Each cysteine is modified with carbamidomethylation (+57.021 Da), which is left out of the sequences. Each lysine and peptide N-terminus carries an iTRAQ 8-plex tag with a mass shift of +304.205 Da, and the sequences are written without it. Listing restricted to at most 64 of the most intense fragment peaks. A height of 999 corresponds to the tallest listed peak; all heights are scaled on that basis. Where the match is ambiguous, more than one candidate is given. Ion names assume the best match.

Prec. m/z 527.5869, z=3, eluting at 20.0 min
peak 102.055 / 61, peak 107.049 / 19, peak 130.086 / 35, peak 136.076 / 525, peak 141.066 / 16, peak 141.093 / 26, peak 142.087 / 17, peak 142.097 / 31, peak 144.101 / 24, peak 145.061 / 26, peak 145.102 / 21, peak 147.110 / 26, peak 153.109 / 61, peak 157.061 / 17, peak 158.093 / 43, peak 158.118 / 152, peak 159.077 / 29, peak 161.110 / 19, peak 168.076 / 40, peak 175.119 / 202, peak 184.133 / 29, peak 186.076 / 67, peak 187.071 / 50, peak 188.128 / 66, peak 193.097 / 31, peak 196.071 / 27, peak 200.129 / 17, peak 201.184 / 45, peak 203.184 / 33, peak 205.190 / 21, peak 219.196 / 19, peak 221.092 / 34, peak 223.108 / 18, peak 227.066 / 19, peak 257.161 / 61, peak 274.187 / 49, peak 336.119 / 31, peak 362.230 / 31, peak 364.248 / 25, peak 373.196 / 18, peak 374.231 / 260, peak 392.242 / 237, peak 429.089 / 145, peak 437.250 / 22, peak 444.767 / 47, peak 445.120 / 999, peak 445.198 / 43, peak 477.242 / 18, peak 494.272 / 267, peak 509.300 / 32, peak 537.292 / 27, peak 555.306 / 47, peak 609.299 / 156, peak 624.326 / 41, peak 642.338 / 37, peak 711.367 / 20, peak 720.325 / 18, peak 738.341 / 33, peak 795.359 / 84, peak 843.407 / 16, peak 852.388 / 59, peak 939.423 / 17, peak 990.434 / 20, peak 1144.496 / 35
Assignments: y1 +R at 175.12, y2 +V at 274.19, y3 +Y at 437.25, y4 +G at 494.27, y5 +D at 609.30, y6 +E at 738.34, y7 +G at 795.36, y8 +G at 852.39, y9 +S at 939.42, b1 +S at 392.24, b2 +Y at 555.31, b3 +S at 642.34, b6 +SGG at 843.41, b9 +EDG at 1144.50, y1-NH3 at 158.09, y2-NH3 at 257.16, y4-NH3 at 477.24, y6-H2O at 720.33, b2-H2O at 537.29, b3-H2O at 624.33, b4-H2O at 711.37, a1 at 364.25, internal SG at 145.06, internal GE-CO at 159.08, internal GE at 187.07, internal GY-CO at 193.10, internal GY at 221.09, internal DGY at 336.12, E immonium at 102.06, Y immonium at 136.08
ID: SYSSGGEDGYVR
Probability: 0.99
PTMs: only the fixed ones; Monoisotopic mass: 1579.7421 Da; Error: -2.1 ppm; Matched intensity: 48%; Backbone bonds with an ion: 11 of 11; From protein: Eukaryotic translation initiation factor 3 subunit I (Eif3i, B0BNA7); Stretches of unproven order: none

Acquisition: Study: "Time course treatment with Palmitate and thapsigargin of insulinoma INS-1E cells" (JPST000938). The sample is from Rattus rattus. Conditions of this sample: material: INS-1E insulinoma cells; strain: INS-1E. Protease for the digest: trypsin. Instrument: LTQ Orbitrap Velos, HCD.